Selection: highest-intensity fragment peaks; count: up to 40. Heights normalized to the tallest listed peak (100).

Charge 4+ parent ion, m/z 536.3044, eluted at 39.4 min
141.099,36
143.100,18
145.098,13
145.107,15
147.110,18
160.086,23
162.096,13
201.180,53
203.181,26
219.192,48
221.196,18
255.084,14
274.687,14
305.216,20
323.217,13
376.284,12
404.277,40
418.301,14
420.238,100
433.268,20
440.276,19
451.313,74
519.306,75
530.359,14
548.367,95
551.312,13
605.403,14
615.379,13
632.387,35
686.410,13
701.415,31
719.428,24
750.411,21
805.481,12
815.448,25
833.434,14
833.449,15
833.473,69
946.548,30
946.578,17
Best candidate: [+304.2054]-VM[+15.9949]AGALEGDIFIGPK[+304.2054] - moderate or [+304.2054]-VM[+15.9949]AGALEGDLFIGPK[+304.2054] - very weak
These differ only by I and L, which have the same mass.
Measured neutral mass: 2141.188 Da
Annotated peaks, assuming the first: 548.367: y2, 451.313: y1, 404.277: b1, 750.411: b5, 433.268: y5++, 274.687: y2++, 530.359: y2-H2O, 551.312: b2, 686.410: b5-CH4SO, 376.284: a1

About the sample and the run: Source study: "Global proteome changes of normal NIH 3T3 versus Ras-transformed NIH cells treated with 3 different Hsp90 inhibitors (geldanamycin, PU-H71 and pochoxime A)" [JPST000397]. Organism: Mus musculus. Conditions of this sample: material: cultured fibroblast cells; time: 24 h treatment; medium: DMEM with 10% fetal bovine serum; mixed in run: normal NIH-3T3 and Ras-transformed NIH-3T3 cells treated with vehicle (DMSO), geldanamycin, PU-H71 or pochoxime A. Proteins were cut into peptides with trypsin. The peptides were measured on TripleTOF 5600.